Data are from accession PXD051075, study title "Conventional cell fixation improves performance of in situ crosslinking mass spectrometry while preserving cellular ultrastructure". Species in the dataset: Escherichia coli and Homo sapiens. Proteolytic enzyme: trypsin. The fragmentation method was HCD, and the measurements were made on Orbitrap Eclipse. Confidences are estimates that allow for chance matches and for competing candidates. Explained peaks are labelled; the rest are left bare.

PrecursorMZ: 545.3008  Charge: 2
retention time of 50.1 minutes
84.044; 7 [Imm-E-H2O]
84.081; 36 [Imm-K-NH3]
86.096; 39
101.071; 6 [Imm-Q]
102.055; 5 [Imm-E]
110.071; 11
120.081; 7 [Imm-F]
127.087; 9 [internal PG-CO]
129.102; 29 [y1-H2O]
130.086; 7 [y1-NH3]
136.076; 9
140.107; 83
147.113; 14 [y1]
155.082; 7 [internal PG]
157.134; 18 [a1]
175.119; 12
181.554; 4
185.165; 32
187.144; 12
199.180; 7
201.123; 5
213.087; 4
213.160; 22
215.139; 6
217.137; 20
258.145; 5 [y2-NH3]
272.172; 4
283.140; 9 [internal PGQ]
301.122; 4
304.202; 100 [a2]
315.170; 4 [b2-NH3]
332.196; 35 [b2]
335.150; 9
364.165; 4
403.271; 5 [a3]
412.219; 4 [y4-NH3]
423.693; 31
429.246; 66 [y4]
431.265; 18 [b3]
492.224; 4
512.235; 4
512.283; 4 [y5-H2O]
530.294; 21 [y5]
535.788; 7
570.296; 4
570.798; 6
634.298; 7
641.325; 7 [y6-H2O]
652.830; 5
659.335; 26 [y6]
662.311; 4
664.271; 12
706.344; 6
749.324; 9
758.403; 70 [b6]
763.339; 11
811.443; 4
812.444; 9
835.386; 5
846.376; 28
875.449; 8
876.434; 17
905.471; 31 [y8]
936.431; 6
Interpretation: K[+56.0262]FVETPGQK
Confidence: fairly high
Modifications: propionylation on K1
Chemical formula: C50H80N12O15
Precursor mass error: +0.4 ppm
Share of listed intensity explained: 54%
Cleavages seen: 7 of 8
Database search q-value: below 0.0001
From protein: Lupus La protein (SSB, P05455)
Observed mass: 1088.587 Da
Order not shown by the fragments: G7-Q8